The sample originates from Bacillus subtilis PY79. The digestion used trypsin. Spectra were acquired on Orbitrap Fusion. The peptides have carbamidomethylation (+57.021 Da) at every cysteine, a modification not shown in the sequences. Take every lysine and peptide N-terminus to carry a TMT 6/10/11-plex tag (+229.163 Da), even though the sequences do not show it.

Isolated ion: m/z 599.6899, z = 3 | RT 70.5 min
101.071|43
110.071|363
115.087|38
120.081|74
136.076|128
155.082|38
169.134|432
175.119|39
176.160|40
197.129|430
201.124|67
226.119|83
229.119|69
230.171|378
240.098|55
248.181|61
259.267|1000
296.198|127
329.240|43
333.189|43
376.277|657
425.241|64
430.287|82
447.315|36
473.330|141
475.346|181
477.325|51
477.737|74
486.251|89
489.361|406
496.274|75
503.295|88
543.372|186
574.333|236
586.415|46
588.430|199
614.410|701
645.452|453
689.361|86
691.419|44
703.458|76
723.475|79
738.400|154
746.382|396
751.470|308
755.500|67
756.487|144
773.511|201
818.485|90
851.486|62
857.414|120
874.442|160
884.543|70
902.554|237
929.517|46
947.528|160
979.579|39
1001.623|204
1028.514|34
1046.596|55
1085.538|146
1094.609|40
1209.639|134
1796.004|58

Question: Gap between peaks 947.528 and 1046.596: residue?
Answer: The gap is 99.068, which matches valine (V), residue mass 99.068.

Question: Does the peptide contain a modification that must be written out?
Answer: Modifications to report: none.

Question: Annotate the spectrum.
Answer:
| m/z | ion |
|---|---|
| 376.277 | y1 |
| 475.346 | y2 |
| 588.430 | y3 |
| 703.458 | y4 |
| 818.485 | y5 |
| 947.528 | y6 |
| 1046.596 | y7 |
| 329.240 | b1 |
| 430.287 | b2 |
| 543.372 | b3 |
| 614.410 | b4 |
| 751.470 | b5 |
| 979.579 | b7 |
| 1094.609 | b8 |
| 1209.639 | b9 |
| 929.517 | y6-H2O |
| 586.415 | a4 |
| 723.475 | a5 |
| 110.071 | immonium H |
| 230.171 | tag ion |

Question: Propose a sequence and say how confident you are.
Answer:
  VTIAHVEDDIVK: very strong, 99%